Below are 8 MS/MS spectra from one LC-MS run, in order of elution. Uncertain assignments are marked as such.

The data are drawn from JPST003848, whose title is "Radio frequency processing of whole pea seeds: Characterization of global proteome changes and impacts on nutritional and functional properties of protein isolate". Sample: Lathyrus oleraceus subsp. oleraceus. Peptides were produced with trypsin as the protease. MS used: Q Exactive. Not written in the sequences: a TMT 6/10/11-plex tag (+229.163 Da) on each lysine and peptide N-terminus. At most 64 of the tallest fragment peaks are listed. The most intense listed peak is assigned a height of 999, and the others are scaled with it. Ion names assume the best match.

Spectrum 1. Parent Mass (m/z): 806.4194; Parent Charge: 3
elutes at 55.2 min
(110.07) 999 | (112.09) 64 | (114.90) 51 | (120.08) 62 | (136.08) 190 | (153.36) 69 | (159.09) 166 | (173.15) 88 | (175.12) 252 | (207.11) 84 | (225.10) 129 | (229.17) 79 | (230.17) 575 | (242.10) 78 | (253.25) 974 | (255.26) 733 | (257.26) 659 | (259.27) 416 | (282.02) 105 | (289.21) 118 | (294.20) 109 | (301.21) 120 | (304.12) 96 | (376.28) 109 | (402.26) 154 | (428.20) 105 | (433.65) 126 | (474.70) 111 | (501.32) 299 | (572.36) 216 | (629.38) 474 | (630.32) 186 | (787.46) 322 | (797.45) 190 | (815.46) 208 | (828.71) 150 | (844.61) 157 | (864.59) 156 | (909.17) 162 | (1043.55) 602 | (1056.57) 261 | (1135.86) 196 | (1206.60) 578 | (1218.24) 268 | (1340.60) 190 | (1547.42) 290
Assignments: imm(H) at 110.07, y10 at 1043.55, y11 at 1206.60, tag ion at 230.17, b5 at 629.38, a6 at 787.46, b3 at 501.32, b9-H2O at 1056.57, y1 at 175.12, b4 at 572.36, b6 at 815.46, imm(Y) at 136.08, b6-H2O at 797.45, y6 at 630.32, imm(W) at 159.09, b2 at 402.26, internal SH at 225.10, b1 at 301.21, imm(R-NH3) at 112.09
Peptide call: ATVAGWTASHYATQLTVD[-18.0106]GTR (30%); alternatively ATVAGWTASHYATQLT[-18.0106]VDGTR (30%); alternatively ATVAGWTASHYATQLTVDGT[-18.0106]R (25%)
Localization is not certain.

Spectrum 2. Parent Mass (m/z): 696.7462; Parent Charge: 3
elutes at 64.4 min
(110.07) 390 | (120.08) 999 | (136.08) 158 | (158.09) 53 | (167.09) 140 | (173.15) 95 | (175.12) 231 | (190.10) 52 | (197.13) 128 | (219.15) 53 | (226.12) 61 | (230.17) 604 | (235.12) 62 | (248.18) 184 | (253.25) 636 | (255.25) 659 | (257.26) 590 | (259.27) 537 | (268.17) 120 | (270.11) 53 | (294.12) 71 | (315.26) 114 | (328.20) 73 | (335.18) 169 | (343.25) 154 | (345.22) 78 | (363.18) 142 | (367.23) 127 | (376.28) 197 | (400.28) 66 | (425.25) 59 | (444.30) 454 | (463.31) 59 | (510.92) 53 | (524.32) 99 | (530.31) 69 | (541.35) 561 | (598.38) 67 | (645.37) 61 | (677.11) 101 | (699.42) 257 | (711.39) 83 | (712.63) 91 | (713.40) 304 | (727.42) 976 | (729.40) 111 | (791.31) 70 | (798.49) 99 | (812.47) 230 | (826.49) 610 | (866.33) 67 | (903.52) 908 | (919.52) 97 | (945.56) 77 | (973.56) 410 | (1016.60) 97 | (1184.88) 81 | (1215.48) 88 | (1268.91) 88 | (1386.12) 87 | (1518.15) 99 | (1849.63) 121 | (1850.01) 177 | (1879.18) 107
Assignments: no assignments
Peptide call: no confident match

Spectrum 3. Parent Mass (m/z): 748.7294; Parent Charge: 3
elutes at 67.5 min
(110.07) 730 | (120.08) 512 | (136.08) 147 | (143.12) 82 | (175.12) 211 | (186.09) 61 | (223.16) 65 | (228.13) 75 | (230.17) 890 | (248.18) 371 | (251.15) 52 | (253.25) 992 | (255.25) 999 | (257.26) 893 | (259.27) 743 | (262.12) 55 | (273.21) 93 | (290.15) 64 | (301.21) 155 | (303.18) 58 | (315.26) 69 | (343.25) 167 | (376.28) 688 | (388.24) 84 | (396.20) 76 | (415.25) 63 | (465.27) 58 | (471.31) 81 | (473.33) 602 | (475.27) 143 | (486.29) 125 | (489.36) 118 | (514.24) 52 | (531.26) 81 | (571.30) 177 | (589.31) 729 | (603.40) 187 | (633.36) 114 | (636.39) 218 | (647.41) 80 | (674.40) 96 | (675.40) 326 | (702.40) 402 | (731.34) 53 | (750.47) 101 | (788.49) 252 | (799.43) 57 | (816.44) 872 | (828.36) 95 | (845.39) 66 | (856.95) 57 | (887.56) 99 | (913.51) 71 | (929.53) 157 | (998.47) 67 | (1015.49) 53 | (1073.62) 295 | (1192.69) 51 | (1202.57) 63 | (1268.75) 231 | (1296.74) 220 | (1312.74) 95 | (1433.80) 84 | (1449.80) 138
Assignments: no assignments
Peptide call: unassigned

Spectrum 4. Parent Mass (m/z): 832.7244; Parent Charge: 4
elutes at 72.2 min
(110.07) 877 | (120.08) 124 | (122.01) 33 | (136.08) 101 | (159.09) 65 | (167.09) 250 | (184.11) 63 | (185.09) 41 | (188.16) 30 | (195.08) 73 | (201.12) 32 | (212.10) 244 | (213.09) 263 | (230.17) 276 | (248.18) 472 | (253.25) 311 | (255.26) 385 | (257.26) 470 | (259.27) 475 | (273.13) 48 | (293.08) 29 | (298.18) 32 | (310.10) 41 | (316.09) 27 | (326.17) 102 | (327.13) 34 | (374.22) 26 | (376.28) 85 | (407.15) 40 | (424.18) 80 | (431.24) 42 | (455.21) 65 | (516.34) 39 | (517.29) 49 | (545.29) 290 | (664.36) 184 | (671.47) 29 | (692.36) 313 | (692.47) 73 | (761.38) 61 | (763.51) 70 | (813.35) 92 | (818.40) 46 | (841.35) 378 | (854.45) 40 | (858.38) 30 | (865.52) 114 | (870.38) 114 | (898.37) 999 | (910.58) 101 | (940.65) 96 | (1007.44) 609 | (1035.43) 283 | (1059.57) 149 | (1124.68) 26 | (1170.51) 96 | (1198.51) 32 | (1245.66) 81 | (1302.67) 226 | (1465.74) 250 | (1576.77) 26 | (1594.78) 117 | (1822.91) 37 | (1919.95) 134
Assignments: tag ion at 230.17, imm(F) at 120.08, b3 at 865.52, imm(Y) at 136.08, y6 at 940.65, y1 at 376.28, y4 at 671.47
Peptide call: KYDLSSPTPFQTSDVFDLRPVVK with an M+1 precursor (35%)

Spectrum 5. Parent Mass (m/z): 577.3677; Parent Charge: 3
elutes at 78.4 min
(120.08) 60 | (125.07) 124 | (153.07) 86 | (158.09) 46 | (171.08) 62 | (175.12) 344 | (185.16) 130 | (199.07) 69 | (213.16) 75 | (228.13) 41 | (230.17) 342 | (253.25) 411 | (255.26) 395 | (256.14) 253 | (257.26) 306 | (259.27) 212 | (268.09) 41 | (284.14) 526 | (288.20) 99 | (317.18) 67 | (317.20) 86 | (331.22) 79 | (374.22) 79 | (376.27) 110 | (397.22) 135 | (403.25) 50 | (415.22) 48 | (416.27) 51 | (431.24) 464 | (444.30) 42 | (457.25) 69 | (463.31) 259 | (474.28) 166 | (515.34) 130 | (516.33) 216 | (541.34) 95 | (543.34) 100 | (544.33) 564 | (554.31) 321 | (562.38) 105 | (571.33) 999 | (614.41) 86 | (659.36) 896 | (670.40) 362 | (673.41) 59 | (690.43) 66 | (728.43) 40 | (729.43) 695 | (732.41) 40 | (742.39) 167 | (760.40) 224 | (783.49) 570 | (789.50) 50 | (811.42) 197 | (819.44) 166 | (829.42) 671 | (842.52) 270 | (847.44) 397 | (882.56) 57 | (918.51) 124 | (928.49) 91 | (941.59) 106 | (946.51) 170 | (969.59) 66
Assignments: b5 at 729.43, tag ion at 230.17, b6 at 842.52, y2 at 463.31, b3 at 515.34, y1 at 376.27, b7 at 941.59, y3 at 562.38, b4 at 614.41, y4 at 690.43, y4-NH3 at 673.41, b2 at 416.27, y5 at 789.50
Peptide call: VSVVDLVVQVSK (90%)
Mods: only the fixed ones
Formula: C73[13C]8H142N16[15N]2O22
Backbone bonds with an ion: 10 of 11
Termini: one end was not made by the enzyme

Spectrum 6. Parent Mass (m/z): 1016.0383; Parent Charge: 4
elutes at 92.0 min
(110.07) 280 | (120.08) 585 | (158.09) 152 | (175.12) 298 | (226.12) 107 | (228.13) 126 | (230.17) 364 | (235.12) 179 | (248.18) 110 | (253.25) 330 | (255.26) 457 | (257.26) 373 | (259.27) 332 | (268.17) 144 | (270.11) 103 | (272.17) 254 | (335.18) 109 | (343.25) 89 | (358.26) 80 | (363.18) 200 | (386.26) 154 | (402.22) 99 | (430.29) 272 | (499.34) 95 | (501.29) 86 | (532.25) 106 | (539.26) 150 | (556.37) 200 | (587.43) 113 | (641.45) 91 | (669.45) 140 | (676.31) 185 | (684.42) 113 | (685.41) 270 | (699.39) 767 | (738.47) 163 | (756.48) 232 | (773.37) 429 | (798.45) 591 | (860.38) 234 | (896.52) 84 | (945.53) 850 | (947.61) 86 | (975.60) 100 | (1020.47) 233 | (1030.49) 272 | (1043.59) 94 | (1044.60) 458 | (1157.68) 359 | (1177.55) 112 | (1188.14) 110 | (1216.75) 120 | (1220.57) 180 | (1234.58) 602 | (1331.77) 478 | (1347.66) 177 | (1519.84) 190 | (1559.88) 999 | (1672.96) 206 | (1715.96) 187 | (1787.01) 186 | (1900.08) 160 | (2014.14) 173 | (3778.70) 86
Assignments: b7 at 945.53, b5 at 699.39, y11 at 1234.58, b6 at 798.45, imm(F) at 120.08, b8 at 1044.60, tag ion at 230.17, b9 at 1157.68, y1 at 175.12, imm(H) at 110.07, b2 at 430.29, y9 at 1030.49, y7 at 860.38, internal PAGH at 363.18, b13 at 1519.84, b15 at 1715.96, b16 at 1787.01, internal HP at 235.12, y12 at 1347.66, b18 at 2014.14, b17 at 1900.08, y1-NH3 at 158.09, internal PVA at 268.17, internal IN at 228.13, y10 at 1177.55, internal PAG at 226.12, y4 at 532.25, internal PGD at 270.11, a3 at 499.34, b1 at 343.25
Peptide call: LSPGDVFVIPAGHPVAINASSDLNLIGFGINAE[+14.0157]NNER (80%)

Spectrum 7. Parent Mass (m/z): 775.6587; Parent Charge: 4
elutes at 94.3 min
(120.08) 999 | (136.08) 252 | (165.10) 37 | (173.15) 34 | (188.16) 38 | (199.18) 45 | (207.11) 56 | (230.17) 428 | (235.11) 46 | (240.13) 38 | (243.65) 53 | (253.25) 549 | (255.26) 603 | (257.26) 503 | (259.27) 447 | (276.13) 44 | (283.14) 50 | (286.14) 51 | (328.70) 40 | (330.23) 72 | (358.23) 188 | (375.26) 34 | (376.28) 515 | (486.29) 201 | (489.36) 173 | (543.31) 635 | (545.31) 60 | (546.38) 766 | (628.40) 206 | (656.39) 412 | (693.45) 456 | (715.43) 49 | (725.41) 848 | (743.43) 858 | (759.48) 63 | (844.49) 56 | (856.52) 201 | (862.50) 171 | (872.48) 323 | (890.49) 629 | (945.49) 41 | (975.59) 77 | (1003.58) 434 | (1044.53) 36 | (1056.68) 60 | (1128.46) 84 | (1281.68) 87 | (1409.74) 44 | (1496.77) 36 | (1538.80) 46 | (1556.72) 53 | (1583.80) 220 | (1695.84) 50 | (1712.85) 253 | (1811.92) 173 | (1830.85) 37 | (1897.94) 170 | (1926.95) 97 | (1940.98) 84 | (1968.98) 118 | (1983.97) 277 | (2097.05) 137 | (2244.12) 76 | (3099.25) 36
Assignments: no assignments
Peptide call: no peptide assigned

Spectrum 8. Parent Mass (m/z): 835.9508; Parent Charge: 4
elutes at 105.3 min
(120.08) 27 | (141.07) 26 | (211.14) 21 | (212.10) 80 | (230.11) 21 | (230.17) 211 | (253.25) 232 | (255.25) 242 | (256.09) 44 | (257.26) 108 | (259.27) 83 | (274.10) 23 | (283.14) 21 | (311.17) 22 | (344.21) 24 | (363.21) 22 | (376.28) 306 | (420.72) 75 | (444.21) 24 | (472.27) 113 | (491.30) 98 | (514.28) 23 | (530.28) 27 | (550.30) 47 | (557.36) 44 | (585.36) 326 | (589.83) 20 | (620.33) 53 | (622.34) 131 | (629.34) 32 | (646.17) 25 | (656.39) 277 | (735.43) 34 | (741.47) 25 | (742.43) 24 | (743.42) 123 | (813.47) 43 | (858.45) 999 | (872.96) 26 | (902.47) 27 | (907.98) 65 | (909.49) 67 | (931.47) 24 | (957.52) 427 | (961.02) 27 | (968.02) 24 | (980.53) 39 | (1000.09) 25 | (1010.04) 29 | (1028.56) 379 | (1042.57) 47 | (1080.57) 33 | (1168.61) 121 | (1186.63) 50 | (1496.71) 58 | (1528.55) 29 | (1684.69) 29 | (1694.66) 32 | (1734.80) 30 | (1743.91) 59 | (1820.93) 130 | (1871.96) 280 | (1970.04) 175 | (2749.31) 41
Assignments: no assignments
Peptide call: no confident match